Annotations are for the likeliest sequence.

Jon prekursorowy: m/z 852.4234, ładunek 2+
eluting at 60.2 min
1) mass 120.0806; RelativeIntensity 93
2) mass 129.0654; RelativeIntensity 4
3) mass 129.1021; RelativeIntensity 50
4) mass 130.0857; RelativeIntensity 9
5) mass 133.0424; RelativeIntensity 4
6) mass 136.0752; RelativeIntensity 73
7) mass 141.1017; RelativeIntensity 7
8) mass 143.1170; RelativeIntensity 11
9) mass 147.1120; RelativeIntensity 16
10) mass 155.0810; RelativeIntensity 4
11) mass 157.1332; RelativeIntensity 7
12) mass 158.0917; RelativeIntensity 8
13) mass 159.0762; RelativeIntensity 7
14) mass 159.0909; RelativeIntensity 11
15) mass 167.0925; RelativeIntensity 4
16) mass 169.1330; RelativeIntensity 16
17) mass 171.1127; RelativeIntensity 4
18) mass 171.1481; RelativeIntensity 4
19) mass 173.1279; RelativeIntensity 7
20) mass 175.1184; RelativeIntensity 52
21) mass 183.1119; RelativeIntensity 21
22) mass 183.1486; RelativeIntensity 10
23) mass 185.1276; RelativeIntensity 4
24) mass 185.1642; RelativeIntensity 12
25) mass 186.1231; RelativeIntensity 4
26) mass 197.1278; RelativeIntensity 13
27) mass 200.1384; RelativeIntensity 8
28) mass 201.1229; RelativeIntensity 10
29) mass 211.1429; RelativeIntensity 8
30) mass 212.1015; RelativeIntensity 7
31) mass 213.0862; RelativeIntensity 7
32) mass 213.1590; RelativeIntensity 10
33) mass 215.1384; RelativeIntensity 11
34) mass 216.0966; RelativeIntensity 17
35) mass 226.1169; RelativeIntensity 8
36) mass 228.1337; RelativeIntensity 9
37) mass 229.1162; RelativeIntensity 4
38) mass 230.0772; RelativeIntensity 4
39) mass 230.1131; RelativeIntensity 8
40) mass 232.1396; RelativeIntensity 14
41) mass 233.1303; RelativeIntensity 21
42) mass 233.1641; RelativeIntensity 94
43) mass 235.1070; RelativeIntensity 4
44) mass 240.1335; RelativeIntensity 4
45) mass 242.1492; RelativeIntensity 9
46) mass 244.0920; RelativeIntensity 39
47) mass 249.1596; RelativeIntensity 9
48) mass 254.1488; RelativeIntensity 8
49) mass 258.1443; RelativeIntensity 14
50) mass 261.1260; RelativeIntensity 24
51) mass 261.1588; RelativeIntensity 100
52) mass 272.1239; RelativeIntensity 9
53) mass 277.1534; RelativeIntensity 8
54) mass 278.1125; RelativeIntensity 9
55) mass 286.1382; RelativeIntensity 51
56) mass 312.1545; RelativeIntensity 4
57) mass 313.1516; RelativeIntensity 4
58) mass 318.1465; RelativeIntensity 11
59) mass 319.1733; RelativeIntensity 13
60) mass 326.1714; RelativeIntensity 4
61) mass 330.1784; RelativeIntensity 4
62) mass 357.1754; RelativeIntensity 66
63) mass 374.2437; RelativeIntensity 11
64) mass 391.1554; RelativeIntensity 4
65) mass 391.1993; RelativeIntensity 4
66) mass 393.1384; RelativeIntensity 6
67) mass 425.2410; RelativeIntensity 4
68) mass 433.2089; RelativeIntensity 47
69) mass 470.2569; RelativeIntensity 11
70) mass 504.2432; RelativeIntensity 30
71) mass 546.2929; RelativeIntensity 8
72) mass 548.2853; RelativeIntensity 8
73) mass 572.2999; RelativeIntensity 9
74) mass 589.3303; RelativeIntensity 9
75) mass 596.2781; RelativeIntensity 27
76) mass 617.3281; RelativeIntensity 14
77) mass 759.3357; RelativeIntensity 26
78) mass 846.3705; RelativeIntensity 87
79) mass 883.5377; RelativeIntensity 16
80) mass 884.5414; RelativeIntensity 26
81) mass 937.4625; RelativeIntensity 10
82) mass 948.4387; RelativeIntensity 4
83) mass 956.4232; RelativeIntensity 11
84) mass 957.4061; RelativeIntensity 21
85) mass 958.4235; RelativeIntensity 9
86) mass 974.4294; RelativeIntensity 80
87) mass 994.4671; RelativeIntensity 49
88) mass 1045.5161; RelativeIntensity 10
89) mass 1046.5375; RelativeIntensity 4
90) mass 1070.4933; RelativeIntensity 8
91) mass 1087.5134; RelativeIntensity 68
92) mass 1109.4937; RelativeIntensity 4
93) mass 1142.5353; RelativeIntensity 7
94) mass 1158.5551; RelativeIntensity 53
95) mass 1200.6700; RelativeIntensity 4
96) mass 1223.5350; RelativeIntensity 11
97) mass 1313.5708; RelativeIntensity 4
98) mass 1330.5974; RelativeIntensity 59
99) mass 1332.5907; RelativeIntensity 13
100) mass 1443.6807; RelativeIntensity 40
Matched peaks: 175.1184: y1, 232.1396: y2, 319.1733: y3, 596.2781: y5, 759.3357: y6, 846.3705: y7, 974.4294: y8, 1087.5134: y9, 1158.5551: y10, 1330.5974: y11, 1443.6807: y12, 261.1588: b2, 374.2437: b3, 546.2929: b4, 617.3281: b5, 158.0917: y1-NH3, 956.4232: y8-H2O, 957.4061: y8-NH3, 1070.4933: y9-NH3, 1313.5708: y11-NH3, 233.1641: a2, 589.3303: a5, 157.1332: int AL-CO, 185.1276: int AL, 216.0966: int QS, 242.1492: int LQ, 244.0920: int D(cam)A, 258.1443: int LD(cam)-CO, 278.1125: int YN, 286.1382: int LD(cam), 357.1754: int LD(cam)A, 433.2089: int FLD(cam), 470.2569: int LD(cam)AL, 504.2432: int FLD(cam)A, 120.0806: imm F, 136.0752: imm Y
Top candidate: IFLD(cam)ALQSYYNSGR (probable, 90%)
Mods: carbamidomethylation on D4
Chemical formula: C77H114N20O24
Monoisotopic mass: 1702.8315 Da
Error: +0.4 ppm
Explained intensity: 67%
Bonds covered: 11 of 13
From protein: Uncharacterized protein (PHATRDRAFT_42543, B7FRN6)
Taxon: Phaeodactylum tricornutum
Observed mass: 1702.832 Da
Order not shown by the fragments: I1-F2, Y10-N11

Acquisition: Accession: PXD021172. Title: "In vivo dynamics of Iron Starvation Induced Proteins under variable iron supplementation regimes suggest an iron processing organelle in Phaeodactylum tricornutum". The specimen is from Phaeodactylum tricornutum. Conditions of this sample: material: cells. The peptides come from proteins digested with trypsin. MS instrument: Q Exactive Plus.